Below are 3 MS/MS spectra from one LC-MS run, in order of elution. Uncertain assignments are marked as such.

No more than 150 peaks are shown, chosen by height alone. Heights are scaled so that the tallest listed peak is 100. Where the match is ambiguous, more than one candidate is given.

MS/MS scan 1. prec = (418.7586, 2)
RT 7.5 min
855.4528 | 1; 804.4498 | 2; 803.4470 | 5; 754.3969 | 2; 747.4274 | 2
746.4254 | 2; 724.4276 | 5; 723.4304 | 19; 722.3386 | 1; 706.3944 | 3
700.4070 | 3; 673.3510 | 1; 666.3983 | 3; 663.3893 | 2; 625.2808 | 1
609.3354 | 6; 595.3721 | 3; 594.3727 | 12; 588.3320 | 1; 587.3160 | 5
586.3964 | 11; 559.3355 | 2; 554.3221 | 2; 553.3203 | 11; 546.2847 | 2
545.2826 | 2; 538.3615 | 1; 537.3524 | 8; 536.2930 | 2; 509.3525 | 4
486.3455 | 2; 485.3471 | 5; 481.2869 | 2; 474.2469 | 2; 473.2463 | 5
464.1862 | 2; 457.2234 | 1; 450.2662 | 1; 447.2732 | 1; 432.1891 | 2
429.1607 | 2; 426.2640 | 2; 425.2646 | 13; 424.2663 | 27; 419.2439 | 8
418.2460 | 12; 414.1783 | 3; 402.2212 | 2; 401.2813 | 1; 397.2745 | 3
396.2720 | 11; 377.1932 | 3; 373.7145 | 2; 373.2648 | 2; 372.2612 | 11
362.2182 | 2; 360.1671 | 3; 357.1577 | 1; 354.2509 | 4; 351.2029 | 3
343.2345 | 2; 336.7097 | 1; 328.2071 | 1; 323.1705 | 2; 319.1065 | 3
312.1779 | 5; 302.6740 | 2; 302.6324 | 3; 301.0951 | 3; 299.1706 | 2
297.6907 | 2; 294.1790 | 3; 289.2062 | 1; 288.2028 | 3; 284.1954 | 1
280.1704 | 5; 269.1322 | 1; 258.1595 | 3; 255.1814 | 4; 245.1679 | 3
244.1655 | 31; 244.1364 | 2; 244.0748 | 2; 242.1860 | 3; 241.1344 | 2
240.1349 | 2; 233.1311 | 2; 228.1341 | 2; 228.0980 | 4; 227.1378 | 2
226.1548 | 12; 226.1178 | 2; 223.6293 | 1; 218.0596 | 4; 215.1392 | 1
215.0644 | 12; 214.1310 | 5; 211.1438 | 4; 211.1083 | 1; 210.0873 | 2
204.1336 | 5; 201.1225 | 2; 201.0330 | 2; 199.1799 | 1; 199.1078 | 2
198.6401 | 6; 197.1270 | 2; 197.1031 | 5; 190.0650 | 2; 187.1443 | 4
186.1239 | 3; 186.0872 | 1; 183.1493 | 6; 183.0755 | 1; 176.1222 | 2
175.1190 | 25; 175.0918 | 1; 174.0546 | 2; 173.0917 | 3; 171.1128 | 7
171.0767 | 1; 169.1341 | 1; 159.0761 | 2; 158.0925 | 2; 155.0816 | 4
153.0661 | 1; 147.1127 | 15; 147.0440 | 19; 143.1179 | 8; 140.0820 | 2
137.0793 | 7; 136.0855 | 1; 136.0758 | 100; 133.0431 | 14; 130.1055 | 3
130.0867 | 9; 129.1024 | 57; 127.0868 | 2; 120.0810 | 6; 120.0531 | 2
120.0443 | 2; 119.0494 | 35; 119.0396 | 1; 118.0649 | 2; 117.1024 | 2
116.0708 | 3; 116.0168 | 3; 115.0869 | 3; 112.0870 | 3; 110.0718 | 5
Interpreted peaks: y1 +R 175.12 | y2 +H 312.18 | y4 +QL 553.32 | y5 +L 666.40 | y6 +G 723.43 | y6++ 362.22 | b2 +IG 171.11 | b3 +L 284.20 | y1-NH3 158.09 | y4-NH3 536.29 | y6-NH3 706.39 | a2 143.12 | immonium H 110.07 | immonium R-NH3 112.09 | y1 isotope 176.12 | y4 isotope 554.32 | y6 isotope 724.43
What it could be:
1. IGLQLHR: 75%

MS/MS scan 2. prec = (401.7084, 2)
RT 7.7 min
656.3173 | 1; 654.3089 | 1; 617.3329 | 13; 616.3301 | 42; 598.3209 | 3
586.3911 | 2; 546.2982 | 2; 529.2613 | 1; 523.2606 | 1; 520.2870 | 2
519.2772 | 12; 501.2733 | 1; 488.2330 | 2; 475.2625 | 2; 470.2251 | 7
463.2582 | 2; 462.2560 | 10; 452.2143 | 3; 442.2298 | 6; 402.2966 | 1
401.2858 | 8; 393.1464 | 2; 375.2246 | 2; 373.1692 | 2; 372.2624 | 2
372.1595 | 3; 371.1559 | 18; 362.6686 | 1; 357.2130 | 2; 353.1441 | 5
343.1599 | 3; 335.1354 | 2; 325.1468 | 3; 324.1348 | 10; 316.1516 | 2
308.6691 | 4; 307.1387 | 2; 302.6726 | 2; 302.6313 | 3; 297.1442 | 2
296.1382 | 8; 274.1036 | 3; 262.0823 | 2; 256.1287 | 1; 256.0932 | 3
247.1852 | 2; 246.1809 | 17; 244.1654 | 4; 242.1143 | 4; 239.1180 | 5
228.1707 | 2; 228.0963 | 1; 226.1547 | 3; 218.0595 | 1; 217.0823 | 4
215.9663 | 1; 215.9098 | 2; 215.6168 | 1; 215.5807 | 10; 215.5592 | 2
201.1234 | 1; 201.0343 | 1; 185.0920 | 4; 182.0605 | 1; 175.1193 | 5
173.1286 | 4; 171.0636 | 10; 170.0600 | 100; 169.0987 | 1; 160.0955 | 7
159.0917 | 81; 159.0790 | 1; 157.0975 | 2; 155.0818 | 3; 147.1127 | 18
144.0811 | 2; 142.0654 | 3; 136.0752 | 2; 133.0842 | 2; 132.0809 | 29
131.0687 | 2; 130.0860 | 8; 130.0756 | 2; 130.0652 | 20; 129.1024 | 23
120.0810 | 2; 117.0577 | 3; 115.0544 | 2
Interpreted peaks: y1 +K 147.11 | y2 +V 246.18 | y3 +E 375.22 | y4 +S 462.26 | y5 +G 519.28 | y6 +P 616.33 | y6++ 308.67 | y1-H2O 129.10 | y1-NH3 130.09 | y2-H2O 228.17 | y3-H2O 357.21 | y6-H2O 598.32 | int(PGS) 242.11 | int(GSE-H2O) 256.09 | int(GSE) 274.10 | int(SEV) 316.15 | int(PGSE) 371.16 | int(GSEV) 373.17 | int(PGSEV) 470.23 | immonium W 159.09 | immonium W isotope 160.10 | y2 isotope 247.19 | int(PGSE) isotope 372.16 | y4 isotope 463.26 | y6 isotope 617.33
What it could be:
1. WPGSEVK: 98%
Formula: C37H55N9O11
Backbone bonds with an ion: 6 of 6

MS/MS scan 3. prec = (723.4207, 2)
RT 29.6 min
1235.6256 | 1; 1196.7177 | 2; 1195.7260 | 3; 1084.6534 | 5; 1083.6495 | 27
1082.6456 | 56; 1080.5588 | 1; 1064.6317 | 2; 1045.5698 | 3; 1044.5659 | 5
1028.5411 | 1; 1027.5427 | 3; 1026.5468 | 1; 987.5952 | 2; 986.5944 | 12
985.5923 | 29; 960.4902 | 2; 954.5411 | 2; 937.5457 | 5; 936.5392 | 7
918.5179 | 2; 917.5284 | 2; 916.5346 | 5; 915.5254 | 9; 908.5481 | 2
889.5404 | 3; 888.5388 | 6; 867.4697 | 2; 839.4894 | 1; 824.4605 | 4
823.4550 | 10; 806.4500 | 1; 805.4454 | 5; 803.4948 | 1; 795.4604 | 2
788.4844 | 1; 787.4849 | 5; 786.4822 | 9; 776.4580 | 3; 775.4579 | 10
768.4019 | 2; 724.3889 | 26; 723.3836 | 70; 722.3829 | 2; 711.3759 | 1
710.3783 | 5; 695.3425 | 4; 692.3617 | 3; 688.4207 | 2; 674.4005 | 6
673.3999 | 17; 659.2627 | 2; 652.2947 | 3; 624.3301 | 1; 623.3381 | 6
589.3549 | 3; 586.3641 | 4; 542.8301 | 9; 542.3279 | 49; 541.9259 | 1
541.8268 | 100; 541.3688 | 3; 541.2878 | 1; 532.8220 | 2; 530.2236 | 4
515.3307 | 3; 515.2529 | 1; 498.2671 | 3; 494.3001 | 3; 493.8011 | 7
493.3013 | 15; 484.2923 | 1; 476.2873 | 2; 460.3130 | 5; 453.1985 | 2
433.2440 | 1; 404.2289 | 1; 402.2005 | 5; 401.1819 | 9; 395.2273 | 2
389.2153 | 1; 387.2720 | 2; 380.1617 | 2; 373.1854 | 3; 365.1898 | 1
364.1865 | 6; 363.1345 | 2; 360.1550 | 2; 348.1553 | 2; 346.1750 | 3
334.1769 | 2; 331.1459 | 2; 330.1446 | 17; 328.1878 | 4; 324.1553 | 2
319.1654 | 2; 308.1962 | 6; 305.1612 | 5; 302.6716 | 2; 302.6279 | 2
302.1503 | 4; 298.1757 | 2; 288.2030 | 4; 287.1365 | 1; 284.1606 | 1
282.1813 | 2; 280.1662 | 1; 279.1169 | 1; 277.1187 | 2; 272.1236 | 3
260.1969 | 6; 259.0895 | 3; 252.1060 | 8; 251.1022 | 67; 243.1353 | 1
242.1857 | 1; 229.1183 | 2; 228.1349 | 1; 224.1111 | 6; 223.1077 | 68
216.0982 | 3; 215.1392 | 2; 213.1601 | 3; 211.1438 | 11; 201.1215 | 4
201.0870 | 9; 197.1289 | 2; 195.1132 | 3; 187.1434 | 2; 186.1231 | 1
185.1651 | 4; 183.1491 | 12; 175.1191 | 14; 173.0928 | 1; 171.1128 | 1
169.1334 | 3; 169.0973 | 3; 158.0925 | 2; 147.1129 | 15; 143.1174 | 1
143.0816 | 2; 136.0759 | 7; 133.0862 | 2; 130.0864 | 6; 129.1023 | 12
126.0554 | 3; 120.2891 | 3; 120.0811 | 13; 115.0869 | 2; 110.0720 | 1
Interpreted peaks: nothing assigned
What it could be: no reliable match

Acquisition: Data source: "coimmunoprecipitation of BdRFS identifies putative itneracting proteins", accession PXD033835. Sample from Brachypodium distachyon. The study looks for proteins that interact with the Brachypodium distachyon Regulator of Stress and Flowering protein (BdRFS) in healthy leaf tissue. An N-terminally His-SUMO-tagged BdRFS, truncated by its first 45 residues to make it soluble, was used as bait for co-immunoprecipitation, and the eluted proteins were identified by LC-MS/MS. Conditions of this sample: material: leaf; health: healthy; extract: co-immunoprecipitation eluate, in-gel trypsin digest. The digesting enzyme was trypsin. Fragmentation by HCD; spectra measured on Q Exactive HF.